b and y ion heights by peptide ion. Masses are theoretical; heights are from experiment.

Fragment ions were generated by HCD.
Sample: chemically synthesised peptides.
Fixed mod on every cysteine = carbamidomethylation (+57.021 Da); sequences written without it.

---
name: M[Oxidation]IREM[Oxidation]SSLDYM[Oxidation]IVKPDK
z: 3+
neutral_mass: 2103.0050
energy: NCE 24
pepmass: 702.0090
mz: [147.113, 359.193, 423.741, 487.287, 505.273, 548.244, 562.786, 586.356, 629.776, 699.440, 703.293, 759.836, 809.370, 846.475, 867.370, 979.457, 980.454, 1009.539, 1095.481, 1124.566]
intensity: [43, 100, 29, 57, 71, 71, 29, 57, 43, 71, 100, 43, 29, 29, 29, 43, 43, 29, 71, 29]
ann: ["y(1)", "y(3)", "y(7)²⁺", "y(4)", "y(8)²⁺", "b(9)²⁺", "y(9)²⁺", "y(5)", "b(10)²⁺", "y(6)", "b(11)²⁺", "b(12)²⁺", "b(13)²⁺", "y(7)", "b(7)", "b(16)²⁺", "b(8)", "y(8)", "b(9)", "y(9)"]

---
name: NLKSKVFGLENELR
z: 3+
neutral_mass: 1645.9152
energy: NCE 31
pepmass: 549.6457
mz: [175.119, 228.134, 286.182, 288.203, 335.716, 356.229, 409.250, 417.246, 437.761, 489.256, 494.303, 531.289, 558.824, 571.356, 646.354, 660.331, 670.425, 766.943, 773.415, 817.493, 830.437, 874.515, 977.505, 987.599, 1076.573]
intensity: [16, 2, 4, 23, 4, 4, 4, 11, 4, 10, 5, 68, 2, 10, 5, 100, 30, 7, 21, 11, 82, 24, 37, 8, 10]
ann: ["y(1)", "b(2)", "b(5)²⁺", "y(2)", "b(6)²⁺", "b(3)", "b(7)²⁺", "y(3)", "b(8)²⁺", "y(8)²⁺", "b(9)²⁺", "y(4)", "b(10)²⁺", "b(5)", "y(11)²⁺", "y(5)", "b(6)", "y(13)²⁺", "y(6)", "b(7)", "y(7)", "b(8)", "y(8)", "b(9)", "y(9)"]

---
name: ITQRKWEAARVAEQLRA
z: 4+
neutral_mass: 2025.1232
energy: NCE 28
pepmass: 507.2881
mz: [215.139, 407.240, 507.280, 542.815, 561.985, 604.671, 607.336, 627.394, 638.354, 700.376]
intensity: [2, 2, 100, 5, 1, 15, 5, 2, 39, 2]
ann: ["b(2)", "b(6)²⁺", "b(8)²⁺", "y(10)²⁺", "y(14)³⁺", "y(15)³⁺", "y(11)²⁺", "b(5)", "y(16)³⁺", "y(12)²⁺"]

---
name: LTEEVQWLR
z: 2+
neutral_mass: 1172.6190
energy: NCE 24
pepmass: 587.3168
mz: [175.119, 215.139, 288.203, 301.674, 344.182, 351.208, 473.224, 474.282, 480.251, 530.775, 572.293, 602.341, 700.351, 701.409, 830.452, 886.430, 959.495, 999.515, 1060.542]
intensity: [15, 50, 14, 2, 5, 3, 16, 34, 9, 19, 8, 55, 4, 37, 46, 3, 100, 2, 28]
ann: ["y(1)", "b(2)", "y(2)", "y(4)²⁺", "b(3)", "y(5)²⁺", "b(4)", "y(3)", "y(7)²⁺", "y(8)²⁺", "b(5)", "y(4)", "b(6)", "y(5)", "y(6)", "b(7)", "y(7)", "b(8)", "y(8)"]

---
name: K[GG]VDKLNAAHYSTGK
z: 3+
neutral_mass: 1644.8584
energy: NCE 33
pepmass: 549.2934
mz: [147.113, 204.134, 305.182, 342.214, 346.672, 349.713, 382.190, 392.214, 406.735, 417.709, 442.253, 457.241, 474.730, 531.272, 546.301, 555.277, 585.336, 595.320, 627.833, 652.833, 671.349, 692.336, 698.420, 702.367, 721.873, 750.384, 763.373, 812.462, 834.410, 883.500, 948.453, 954.537, 1061.537, 1091.596]
intensity: [61, 32, 24, 25, 66, 4, 19, 54, 9, 14, 19, 17, 11, 17, 45, 98, 19, 26, 24, 98, 16, 100, 15, 51, 29, 22, 44, 13, 27, 19, 29, 45, 17, 5]
ann: ["y(1)", "y(2)", "y(3)", "b(2)", "y(6)²⁺", "b(5)²⁺", "y(7)²⁺", "y(4)", "b(6)²⁺", "y(8)²⁺", "b(7)²⁺", "b(3)", "y(9)²⁺", "y(10)²⁺", "b(9)²⁺", "y(5)", "b(4)", "y(11)²⁺", "b(10)²⁺", "y(12)²⁺", "b(11)²⁺", "y(6)", "b(5)", "y(13)²⁺", "b(12)²⁺", "b(13)²⁺", "y(7)", "b(6)", "y(8)", "b(7)", "y(9)", "b(8)", "y(10)", "b(9)"]

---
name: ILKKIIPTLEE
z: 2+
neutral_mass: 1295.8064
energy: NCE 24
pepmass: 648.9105
mz: [148.060, 227.175, 277.103, 355.270, 390.187, 454.321, 483.365, 510.863, 535.826, 575.384, 588.288, 596.449, 701.372, 709.533, 907.634, 942.551, 1020.718, 1070.646, 1149.760]
intensity: [11, 22, 23, 5, 8, 10, 6, 15, 12, 93, 88, 18, 14, 100, 11, 8, 37, 14, 9]
ann: ["y(1)", "b(2)", "y(2)", "b(3)", "y(3)", "b(8)²⁺", "b(4)", "b(9)²⁺", "y(9)²⁺", "b(10)²⁺", "y(5)", "b(5)", "y(6)", "b(6)", "b(8)", "y(8)", "b(9)", "y(9)", "b(10)"]

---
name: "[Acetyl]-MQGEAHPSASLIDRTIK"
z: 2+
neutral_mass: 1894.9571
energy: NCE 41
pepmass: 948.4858
mz: [147.113, 260.197, 302.117, 359.138, 361.245, 488.181, 517.346, 559.218, 632.373, 696.277, 745.457, 945.573, 1016.610, 1103.642, 1200.695, 1337.754, 1408.791]
intensity: [26, 6, 84, 89, 6, 43, 56, 10, 7, 8, 5, 8, 9, 17, 100, 11, 7]
ann: ["y(1)", "y(2)", "b(2)", "b(3)", "y(3)", "b(4)", "y(4)", "b(5)", "y(5)", "b(6)", "y(6)", "y(8)", "y(9)", "y(10)", "y(11)", "y(12)", "y(13)"]

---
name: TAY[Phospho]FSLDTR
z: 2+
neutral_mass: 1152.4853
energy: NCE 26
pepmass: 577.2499
mz: [173.092, 175.119, 276.167, 391.194, 416.122, 491.208, 504.278, 526.726, 563.190, 591.310, 650.222, 738.378, 763.306, 878.333, 981.408, 1052.445]
intensity: [41, 8, 57, 11, 38, 1, 12, 26, 11, 38, 3, 54, 1, 8, 100, 7]
ann: ["b(2)", "y(1)", "y(2)", "y(3)", "b(3)", "y(7)²⁺", "y(4)", "y(8)²⁺", "b(4)", "y(5)", "b(5)", "y(6)", "b(6)", "b(7)", "y(7)", "y(8)"]

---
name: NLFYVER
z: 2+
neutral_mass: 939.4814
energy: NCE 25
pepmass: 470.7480
mz: [175.119, 228.134, 304.162, 357.184, 375.203, 403.230, 413.727, 566.293, 713.362, 826.446]
intensity: [5, 24, 3, 4, 13, 12, 1, 45, 100, 2]
ann: ["y(1)", "b(2)", "y(2)", "y(5)²⁺", "b(3)", "y(3)", "y(6)²⁺", "y(4)", "y(5)", "y(6)"]

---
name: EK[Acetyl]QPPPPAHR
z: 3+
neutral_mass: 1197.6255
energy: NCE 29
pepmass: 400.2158
mz: [175.119, 240.638, 263.137, 289.164, 300.155, 312.178, 337.690, 383.215, 386.217, 428.214, 480.268, 525.267, 577.320, 622.320, 674.373]
intensity: [21, 2, 2, 18, 10, 8, 26, 9, 14, 35, 100, 13, 54, 6, 19]
ann: ["y(1)", "y(4)²⁺", "b(4)²⁺", "y(5)²⁺", "b(2)", "y(2)", "y(6)²⁺", "y(3)", "y(7)²⁺", "b(3)", "y(4)", "b(4)", "y(5)", "b(5)", "y(6)"]